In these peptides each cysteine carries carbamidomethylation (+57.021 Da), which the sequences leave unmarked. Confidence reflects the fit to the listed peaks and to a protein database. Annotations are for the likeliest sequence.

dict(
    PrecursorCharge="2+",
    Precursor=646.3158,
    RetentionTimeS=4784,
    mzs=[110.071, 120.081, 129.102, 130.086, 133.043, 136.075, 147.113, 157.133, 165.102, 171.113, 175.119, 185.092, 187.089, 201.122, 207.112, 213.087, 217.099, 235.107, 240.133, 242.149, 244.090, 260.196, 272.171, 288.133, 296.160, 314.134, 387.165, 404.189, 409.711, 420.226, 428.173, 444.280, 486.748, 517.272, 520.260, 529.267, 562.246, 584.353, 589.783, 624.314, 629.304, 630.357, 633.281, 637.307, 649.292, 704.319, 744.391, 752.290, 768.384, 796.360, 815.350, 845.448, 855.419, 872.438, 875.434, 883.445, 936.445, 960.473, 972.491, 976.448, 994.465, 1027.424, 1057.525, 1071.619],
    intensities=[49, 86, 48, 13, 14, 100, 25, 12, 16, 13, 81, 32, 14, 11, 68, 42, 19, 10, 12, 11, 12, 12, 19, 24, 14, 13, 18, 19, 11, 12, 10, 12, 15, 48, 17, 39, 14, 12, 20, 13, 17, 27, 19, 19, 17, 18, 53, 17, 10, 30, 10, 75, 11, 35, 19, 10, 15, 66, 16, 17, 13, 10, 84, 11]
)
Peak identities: imm Y at 136.075 | y1 at 175.119 | int. PD-CO at 185.092 | a2 at 207.112 | int. PD at 213.087 | b2-H2O at 217.099 | b2 at 235.107 | int. PDT at 314.134 | y3-NH3 at 387.165 | y3 at 404.189 | int. PDTN at 428.173 | y4 at 517.272 | y9-H2O(2+) at 520.260 | y9(2+) at 529.267 | y5 at 630.357 | prec-H2O(2+) at 637.307 | y6 at 744.391 | y7 at 845.448 | y8 at 960.473 | y9 at 1057.525
Proposed peptide: AYPDTNLLNDR [99%]
PTMs: none
Calculated mass: 1290.6204 Da
Bond coverage: 8 of 10
Order not fixed by the main ion series: A1-Y2, N9-D10
Likely also present: FSREEFPTLQAAGDQDK (3+, m/z 646.98): y1 at 147.113 | y5 at 562.246 | y6 at 633.281 | b5 at 649.292 | y7 at 704.319 | b6 at 796.360 | b8 at 994.465

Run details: The sample is from Mus musculus. Cleavage enzyme: trypsin. Acquisition details: instrument Orbitrap Exploris 480, fragmentation HCD.